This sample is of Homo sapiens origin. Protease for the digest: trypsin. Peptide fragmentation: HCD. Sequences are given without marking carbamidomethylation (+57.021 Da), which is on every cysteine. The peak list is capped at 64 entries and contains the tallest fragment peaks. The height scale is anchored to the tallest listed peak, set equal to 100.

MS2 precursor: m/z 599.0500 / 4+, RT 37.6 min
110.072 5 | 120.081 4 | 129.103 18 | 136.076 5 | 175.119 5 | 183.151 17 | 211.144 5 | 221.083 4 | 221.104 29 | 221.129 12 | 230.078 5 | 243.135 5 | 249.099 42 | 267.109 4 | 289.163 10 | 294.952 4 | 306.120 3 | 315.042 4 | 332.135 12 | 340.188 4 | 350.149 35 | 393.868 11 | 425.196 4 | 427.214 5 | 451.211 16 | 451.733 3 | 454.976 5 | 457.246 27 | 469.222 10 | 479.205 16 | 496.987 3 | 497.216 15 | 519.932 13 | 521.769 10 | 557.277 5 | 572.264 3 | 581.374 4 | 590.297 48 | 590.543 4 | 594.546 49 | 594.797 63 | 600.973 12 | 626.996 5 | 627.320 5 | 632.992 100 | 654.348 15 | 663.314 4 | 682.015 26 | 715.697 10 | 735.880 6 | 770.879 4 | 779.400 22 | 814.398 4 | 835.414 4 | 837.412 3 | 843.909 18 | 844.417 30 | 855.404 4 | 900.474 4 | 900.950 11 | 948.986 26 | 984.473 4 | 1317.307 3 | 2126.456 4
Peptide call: (pyro)-QHTFPLESYKHEPERLENR
ID confidence: 99%
Mods: cyclisation to pyroglutamate on the N-terminus
Formula: C106H157N31O33
Explained intensity: 81%
Backbone bonds with an ion: 12 of 18
Taxon: Homo sapiens
Order taken from the database: Q1-H2, P5-L6, P13-E17
Explained peaks: 175.119 = y1 | 289.163 = y2 | 457.246 = y7^2+ | 521.769 = y8^2+ | 590.297 = y9^2+ | 393.868 = y9^3+ | 654.348 = y10^2+ | 735.880 = y11^2+ | 779.400 = y12^2+ | 519.932 = y12^3+ | 843.909 = y13^2+ | 948.986 = y15^2+ | 632.992 = y15^3+ | 682.015 = y16^3+ | 715.697 = y17^3+ | 249.099 = b2 | 350.149 = b3 | 497.216 = b4 | 770.879 = y12-17^2+ | 332.135 = b3-18 | 479.205 = b4-18 | 221.104 = a2 | 469.222 = a4 | 594.546 = precursor-18^4+ | 594.797 = precursor-17^4+ | 183.151 = internal-PL-28 | 211.144 = internal-PL | 243.135 = internal-LE | 267.109 = internal-HE | 340.188 = internal-PLE | 110.072 = imm(H) | 120.081 = imm(F) | 136.076 = imm(Y) | 844.417 = y13^2+ isotope